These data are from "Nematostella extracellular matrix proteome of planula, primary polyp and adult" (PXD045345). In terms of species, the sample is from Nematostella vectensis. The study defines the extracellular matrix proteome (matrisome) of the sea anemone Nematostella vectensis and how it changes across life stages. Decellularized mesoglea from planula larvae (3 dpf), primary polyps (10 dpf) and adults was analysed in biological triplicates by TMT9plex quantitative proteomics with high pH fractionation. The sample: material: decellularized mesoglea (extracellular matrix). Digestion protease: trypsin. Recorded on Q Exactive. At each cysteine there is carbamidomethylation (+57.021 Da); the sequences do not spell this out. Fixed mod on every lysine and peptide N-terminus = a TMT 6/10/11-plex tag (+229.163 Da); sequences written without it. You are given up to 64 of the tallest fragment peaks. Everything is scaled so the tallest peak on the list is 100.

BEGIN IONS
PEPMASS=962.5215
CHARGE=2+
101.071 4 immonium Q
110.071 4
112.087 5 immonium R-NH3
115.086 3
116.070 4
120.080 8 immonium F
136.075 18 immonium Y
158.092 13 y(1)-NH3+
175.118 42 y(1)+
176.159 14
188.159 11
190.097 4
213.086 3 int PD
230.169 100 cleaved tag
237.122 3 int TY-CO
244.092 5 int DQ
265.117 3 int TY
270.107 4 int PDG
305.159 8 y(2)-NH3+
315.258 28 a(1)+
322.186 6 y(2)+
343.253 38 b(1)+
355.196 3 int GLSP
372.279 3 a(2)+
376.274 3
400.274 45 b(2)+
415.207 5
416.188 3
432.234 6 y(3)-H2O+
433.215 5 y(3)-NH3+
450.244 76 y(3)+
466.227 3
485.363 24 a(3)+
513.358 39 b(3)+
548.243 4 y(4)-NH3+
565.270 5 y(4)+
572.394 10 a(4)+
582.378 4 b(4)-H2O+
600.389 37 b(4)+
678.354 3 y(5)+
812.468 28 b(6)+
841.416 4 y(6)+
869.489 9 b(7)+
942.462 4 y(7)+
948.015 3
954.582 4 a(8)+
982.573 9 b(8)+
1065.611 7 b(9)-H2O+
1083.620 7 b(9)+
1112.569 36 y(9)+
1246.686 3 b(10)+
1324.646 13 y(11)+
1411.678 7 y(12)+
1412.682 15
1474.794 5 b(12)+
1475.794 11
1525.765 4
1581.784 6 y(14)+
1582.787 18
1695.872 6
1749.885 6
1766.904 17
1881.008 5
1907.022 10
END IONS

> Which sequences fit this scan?
LGLSPDGLTYLDQFR (0.99)

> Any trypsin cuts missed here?
There are none.